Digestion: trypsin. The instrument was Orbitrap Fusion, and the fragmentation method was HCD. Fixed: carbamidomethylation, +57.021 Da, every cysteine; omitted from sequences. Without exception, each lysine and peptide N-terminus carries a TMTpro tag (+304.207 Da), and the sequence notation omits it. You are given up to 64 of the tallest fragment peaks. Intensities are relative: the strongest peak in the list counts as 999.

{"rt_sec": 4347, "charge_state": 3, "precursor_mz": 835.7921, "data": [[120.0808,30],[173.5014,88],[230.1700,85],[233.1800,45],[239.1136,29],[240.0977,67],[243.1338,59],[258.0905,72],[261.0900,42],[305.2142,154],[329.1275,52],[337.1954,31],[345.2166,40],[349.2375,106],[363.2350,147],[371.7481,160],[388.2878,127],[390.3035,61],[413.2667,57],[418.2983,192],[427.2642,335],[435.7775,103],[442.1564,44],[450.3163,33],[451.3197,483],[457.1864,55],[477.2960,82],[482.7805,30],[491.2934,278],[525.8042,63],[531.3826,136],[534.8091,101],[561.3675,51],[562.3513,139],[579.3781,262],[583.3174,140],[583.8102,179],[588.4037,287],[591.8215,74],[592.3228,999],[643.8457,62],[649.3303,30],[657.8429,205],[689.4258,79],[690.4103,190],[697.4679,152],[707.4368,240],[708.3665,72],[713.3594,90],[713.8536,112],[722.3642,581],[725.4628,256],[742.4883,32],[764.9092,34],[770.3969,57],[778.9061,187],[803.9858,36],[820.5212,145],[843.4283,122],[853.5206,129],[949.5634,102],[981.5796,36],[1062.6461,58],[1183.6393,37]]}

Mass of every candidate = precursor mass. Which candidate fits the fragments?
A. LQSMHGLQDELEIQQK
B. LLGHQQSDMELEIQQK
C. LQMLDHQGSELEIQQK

Answer: B
Ion types: b and y; matched: 11 for A, 22 for B and 11 for C.

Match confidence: 99%
Fragment matches: 243.1338 is EL internal, 261.0900 is ME internal, 305.2142 is whole tag, 363.2350 is b4^2+, 390.3035 is a1, 418.2983 is b1, 427.2642 is b5^2+, 451.3197 is y1, 482.7805 is b6-NH3^2+, 491.2934 is b6^2+, 525.8042 is b7-H2O^2+, 531.3826 is b2, 534.8091 is b7^2+, 561.3675 is y2-H2O, 562.3513 is y2-NH3, 579.3781 is y2, 583.3174 is b8-H2O^2+, 583.8102 is b8-NH3^2+, 588.4037 is b3, 592.3228 is b8^2+, 649.3303 is b9-NH3^2+, 657.8429 is b9^2+, 689.4258 is y3-H2O, 690.4103 is y3-NH3, 697.4679 is a4, 707.4368 is y3, 713.3594 is b10-H2O^2+, 713.8536 is b10-NH3^2+, 722.3642 is b10^2+, 725.4628 is b4, 770.3969 is b11-NH3^2+, 778.9061 is b11^2+, 820.5212 is y4, 843.4283 is b12^2+, 853.5206 is b5, 949.5634 is y5, 981.5796 is b6, 1062.6461 is y6, 1183.6393 is b8